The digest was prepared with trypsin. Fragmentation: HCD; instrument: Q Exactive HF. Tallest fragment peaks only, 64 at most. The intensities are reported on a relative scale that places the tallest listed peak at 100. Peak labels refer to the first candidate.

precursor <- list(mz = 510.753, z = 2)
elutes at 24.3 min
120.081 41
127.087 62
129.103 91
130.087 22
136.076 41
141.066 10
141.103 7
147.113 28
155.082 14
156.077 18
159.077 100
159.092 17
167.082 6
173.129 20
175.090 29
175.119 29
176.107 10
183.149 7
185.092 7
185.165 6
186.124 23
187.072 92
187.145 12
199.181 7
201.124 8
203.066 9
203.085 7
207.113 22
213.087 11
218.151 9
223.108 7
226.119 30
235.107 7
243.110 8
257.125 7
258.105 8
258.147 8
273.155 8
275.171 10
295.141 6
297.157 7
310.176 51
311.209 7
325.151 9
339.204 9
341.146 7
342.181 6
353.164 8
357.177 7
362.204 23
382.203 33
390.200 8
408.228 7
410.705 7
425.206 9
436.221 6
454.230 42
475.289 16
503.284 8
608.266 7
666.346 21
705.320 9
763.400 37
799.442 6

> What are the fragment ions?
147.113 = y1; 310.176 = y2; 425.206 = y3; 666.346 = y6; 763.400 = y7; 382.203 = y7++; 187.072 = b2; 129.103 = y1-H2O; 130.087 = y1-NH3; 159.077 = a2; 226.119 = int APG; 297.157 = int AAPG; 339.204 = int PGAL; 357.177 = int GALD; 454.230 = int PGALD; 136.076 = imm Y

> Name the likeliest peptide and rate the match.
DAAPGALDYK - 0.99

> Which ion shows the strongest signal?
m/z 159.077 is due to a2, that is, the first 2 residues (DA), charge 1+, minus CO.

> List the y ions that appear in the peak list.
y1, y2, y3, y6 and y7.